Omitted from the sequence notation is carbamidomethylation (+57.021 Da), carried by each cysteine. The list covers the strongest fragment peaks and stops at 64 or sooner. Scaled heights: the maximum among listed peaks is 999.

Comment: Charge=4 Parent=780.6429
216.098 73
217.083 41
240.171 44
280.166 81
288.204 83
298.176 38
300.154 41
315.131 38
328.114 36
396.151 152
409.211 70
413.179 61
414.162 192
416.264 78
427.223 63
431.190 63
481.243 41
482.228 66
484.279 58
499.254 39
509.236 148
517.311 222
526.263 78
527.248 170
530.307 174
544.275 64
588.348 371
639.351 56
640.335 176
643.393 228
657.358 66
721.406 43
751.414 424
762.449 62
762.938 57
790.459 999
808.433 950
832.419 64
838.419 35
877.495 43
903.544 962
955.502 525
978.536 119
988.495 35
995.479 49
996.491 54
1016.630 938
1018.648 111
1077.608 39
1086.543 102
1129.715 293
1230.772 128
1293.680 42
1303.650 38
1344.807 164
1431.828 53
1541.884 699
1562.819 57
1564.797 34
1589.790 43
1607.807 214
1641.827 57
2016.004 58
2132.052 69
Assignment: GQESEVTGVK(+43.01)IHAEVPLSEMFGYATQLR
Match confidence: 35%
Neutral mass: 3118.542 Da
What each peak is: int(PLS-H2O) = 280.166, y2 = 288.204, int(PLS) = 298.176, int(AEV) = 300.154, b3 = 315.131, y3 = 416.264, int(PLSE) = 427.223, y4 = 517.311, y5 = 588.348, y6 = 751.414, y7 = 808.433, y8 = 955.502, y9 = 1086.543, b15-H2O = 1589.790, b15 = 1607.807, b19-H2O = 2016.004

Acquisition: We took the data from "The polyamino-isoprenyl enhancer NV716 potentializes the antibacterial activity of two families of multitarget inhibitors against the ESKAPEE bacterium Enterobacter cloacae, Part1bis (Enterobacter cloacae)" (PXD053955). The sample originates from Enterobacter cloacae. Conditions of this sample: strain: ATCC 23355; material: cell lysate; extract: streptavidin enrichment of click-labelled proteins. The proteins underwent trypsin digestion. Instrument of acquisition: Q Exactive Plus. Multiply charged fragments may be listed at their singly charged m/z, since the data were charge-deconvoluted.